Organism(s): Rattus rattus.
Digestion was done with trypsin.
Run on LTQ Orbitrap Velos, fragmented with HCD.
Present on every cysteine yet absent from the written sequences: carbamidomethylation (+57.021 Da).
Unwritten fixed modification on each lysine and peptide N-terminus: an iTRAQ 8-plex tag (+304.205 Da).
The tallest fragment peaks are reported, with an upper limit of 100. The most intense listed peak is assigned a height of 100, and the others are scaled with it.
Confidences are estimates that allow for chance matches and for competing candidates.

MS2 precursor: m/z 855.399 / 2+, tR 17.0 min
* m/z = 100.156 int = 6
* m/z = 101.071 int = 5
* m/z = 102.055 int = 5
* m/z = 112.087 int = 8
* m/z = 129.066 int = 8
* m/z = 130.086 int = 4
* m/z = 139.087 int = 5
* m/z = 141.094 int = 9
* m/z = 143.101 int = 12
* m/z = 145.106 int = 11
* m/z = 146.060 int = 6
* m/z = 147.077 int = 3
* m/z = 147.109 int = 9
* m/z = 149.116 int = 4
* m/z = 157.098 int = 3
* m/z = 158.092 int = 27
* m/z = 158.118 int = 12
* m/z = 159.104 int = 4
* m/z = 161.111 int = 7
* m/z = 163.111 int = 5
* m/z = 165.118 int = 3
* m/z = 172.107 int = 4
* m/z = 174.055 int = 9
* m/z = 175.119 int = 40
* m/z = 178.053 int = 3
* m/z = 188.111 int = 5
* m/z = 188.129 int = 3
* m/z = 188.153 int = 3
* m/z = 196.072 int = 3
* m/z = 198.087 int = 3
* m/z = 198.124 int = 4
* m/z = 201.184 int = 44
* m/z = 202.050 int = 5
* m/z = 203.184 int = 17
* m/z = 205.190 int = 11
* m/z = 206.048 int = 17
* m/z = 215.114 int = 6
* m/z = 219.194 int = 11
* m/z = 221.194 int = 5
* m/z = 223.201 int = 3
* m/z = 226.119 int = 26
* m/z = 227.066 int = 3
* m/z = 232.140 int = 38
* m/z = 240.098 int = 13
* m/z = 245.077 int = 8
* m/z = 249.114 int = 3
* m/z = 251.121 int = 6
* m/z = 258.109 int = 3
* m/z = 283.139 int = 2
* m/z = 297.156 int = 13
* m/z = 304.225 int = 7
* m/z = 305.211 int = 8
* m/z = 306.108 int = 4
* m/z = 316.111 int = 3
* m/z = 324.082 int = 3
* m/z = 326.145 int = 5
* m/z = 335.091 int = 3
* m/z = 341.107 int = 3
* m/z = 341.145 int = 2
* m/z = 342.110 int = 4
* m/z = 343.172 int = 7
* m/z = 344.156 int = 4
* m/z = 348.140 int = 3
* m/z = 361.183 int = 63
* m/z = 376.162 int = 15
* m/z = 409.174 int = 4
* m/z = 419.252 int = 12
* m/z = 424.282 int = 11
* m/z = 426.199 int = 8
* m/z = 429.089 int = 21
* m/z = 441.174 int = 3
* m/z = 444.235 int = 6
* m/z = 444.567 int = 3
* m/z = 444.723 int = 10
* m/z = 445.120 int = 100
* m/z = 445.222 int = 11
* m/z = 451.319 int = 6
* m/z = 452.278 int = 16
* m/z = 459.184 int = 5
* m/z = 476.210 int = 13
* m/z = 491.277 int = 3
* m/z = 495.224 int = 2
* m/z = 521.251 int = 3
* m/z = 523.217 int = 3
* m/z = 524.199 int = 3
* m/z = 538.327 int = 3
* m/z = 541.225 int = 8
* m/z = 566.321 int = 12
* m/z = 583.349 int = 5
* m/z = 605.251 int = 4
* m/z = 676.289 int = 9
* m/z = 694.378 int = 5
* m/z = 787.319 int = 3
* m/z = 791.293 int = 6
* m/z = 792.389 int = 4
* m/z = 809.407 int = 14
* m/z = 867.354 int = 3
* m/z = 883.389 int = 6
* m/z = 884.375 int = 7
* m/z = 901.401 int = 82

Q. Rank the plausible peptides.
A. {"FNQDPQAEDEGR": "90%"}

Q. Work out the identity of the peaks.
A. 175.12: y1, 232.14: y2, 361.18: y3, 476.21: y4, 605.25: y5, 676.29: y6, 901.40: y8, 452.28: b1, 566.32: b2, 694.38: b3, 809.41: b4, 158.09: y1-NH3, 215.11: y2-NH3, 343.17: y3-H2O, 344.16: y3-NH3, 459.18: y4-NH3, 787.32: y7-NH3, 883.39: y8-H2O, 884.38: y8-NH3, 792.39: b4-NH3, 424.28: a1, 538.33: a2, 297.16: PQA internal, 316.11: AED internal, 341.15: QDP internal, 426.20: PQAE internal, 541.23: PQAED internal, 101.07: imm. Q, 102.06: imm. E, 112.09: imm. R-NH3, 305.21: tag ion

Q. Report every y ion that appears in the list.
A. y1, y2, y3, y4, y5, y6 and y8.